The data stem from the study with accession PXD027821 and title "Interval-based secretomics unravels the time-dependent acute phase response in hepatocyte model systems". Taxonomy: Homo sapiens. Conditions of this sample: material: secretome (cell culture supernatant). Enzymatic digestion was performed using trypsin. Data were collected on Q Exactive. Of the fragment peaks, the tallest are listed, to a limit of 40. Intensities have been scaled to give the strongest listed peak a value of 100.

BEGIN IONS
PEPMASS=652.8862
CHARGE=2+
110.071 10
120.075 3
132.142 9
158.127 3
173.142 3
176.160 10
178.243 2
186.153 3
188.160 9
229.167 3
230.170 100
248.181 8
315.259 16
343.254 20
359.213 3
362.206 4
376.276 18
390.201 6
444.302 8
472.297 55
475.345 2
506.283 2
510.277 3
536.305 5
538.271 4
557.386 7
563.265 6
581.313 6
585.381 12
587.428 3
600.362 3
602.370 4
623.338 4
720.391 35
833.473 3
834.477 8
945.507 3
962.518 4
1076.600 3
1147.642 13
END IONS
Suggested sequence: (tmt)-IEIPSC(cam)K(tmt)
Certainty: near certain, 99%
Modified residues: a TMT 6/10/11-plex tag on the N-terminus, carbamidomethylation on C6 and a TMT 6/10/11-plex tag on K7
Error: +0.2 ppm
Bond coverage: 6 of 6
Measured neutral mass: 1303.758 Da
Peak labels:
ion	m/z
cleaved tag	230.170
b2	472.297
y4	720.391
b1	343.254
y1	376.276
a1	315.259
b3	585.381
a2	444.302
a3	557.386
y2	536.305
y3	623.338
y6	962.518
y5	833.473